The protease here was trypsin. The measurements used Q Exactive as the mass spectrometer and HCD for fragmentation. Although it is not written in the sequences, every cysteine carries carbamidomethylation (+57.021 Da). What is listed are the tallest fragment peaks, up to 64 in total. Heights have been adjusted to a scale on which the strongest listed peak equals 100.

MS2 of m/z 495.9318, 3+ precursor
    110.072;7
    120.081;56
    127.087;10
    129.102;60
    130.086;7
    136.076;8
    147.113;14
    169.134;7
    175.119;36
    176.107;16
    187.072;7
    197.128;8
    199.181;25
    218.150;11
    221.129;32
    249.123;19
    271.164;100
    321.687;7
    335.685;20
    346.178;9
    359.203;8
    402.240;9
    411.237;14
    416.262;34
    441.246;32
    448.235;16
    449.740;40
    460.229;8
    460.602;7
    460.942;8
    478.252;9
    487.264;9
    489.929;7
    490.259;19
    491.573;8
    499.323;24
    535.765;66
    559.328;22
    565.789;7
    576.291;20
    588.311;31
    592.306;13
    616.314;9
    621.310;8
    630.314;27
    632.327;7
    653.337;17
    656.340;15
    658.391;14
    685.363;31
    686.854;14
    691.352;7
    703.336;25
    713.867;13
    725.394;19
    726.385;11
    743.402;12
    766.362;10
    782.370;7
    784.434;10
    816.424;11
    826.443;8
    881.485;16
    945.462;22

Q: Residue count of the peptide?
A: Number of residues: 12.

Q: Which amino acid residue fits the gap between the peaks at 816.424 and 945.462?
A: Spacing 129.038 -> glutamate (E), residue mass 129.043.

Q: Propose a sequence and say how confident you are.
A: RRLDEIDGDLQR, probability 99%

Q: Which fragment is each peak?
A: 175.119 is y1, 271.164 is b4^2+, 335.685 is b5^2+, 416.262 is y3, 449.740 is b7^2+, 478.252 is b8^2+, 489.929 is precursor-H2O^3+, 490.259 is precursor-NH3^3+, 535.765 is b9^2+, 588.311 is y5, 592.306 is b10^2+, 653.337 is b5-NH3, 656.340 is b11^2+, 703.336 is y6, 816.424 is y7, 945.462 is y8